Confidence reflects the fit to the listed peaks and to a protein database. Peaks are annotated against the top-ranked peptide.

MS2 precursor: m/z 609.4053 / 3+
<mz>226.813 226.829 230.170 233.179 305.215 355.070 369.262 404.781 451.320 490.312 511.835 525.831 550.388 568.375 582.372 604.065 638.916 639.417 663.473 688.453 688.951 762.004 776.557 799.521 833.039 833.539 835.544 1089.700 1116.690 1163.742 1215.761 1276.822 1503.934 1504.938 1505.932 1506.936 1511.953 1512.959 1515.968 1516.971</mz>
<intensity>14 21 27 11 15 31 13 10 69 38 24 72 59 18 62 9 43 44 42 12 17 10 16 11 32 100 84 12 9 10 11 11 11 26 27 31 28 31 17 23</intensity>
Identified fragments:
b5++ 525.83
y1 451.32
b6++ 582.37
y2 550.39
b7++ iso1 639.42
b7++ 638.92
y3 663.47
b4++ 490.31
b8++ iso1 688.95
y4 776.56
whole tag 305.22
b1++ 369.26
y8 1089.70
b8++ 688.45
b7 1276.82
b2++ 404.78
b6 1163.74
Rank 1: (tmtpro)-K(tmtpro)AGNALLVK(tmtpro), high, 99%
Modifications: a TMTpro tag on the N-terminus, a TMTpro tag on K1 and a TMTpro tag on K9
Bond coverage: 7 of 8
Species: Bdellovibrio bacteriovorus
Neutral mass: 1825.194 Da
Residues whose order the peaks leave open: G3-N4

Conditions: Sample origin: Bdellovibrio bacteriovorus HD100. Recorded for this sample: strain: HD100 and K-12 MG1655; material: cell pellet; genotype: wild type; medium: Ca/HEPES buffer. Enzyme used for proteolysis: trypsin. The measurements were made on Orbitrap Fusion Lumos.